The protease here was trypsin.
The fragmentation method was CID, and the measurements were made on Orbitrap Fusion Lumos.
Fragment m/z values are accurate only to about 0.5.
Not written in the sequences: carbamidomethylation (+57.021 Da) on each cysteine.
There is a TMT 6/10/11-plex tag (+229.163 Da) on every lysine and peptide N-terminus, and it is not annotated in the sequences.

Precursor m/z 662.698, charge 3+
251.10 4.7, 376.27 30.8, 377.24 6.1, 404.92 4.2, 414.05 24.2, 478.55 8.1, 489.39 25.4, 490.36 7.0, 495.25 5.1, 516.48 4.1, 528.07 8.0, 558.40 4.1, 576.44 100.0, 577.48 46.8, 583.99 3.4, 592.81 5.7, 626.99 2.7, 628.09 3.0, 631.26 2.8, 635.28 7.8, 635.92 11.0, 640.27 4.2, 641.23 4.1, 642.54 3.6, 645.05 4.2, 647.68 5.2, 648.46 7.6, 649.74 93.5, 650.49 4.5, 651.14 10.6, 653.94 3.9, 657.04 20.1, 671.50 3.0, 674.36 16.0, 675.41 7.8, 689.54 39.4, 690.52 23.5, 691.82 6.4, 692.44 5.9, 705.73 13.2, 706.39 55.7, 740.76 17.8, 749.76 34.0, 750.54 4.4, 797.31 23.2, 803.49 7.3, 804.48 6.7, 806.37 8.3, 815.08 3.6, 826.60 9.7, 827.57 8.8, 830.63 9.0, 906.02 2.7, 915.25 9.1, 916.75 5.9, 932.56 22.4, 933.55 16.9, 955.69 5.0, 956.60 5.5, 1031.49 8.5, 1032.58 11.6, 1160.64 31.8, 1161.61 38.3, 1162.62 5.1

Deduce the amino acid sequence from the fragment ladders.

Given a precursor m/z of 662.698 and a charge of 3+, the neutral mass equals 1985.072 Da.

We read the y series from the C-terminus, starting from water plus a proton (19.018):
y1 376.27: +357.25 = K(+229.16)
y2 489.39: +113.12 = L/I
y3 576.44: +87.05 = S
y4 689.54: +113.10 = L/I
y5 826.60: +137.06 = H
y6 955.69: +129.09 = E
Step from the last y ion to MH+: 1030.39 = residues left unassigned

b ions: N-terminus first, starting mass one proton (1.007):
b ion 674.36: +673.35 = a gap that could be K(+229.16) + S, after taking off the terminal +229.16
b ion 803.49: +129.13 = E
b ion 932.56: +129.07 = E
b ion 1031.49: +98.93 = V
b ion 1160.64: +129.15 = E

Sequence with mass gaps: [gap 673.35]EEVEHLSLK. Each L may be isoleucine.

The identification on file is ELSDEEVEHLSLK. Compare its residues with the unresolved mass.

Gap 673.35 -> [TMT6plex]-ELSD (673.349)
Calculated mass 1985.072 Da; observed 1985.072 Da.

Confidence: very high, 99%
Annotated peaks: y(3) (576.44), b(9)(2+) (649.74), y(3) M+1 (577.48), y(4) (689.54), b(11)(2+) (749.76), b(8) (1160.64), y(1) (376.27), y(2) (489.39), y(5)(2+) (414.05), b(6) (932.56), b(6) M+1 (933.55), b(4) (674.36), y(5) (826.60), b(7) (1031.49), y(6)(2+) (478.55), y(7)(2+) (528.07), b(4) M+1 (675.41), b(5) (803.49), y(2) M+1 (490.36), y(1) M+1 (377.24), y(6) (955.69), y(3)-H2O (558.40), b(7)(2+) (516.48), y(4)-H2O (671.50)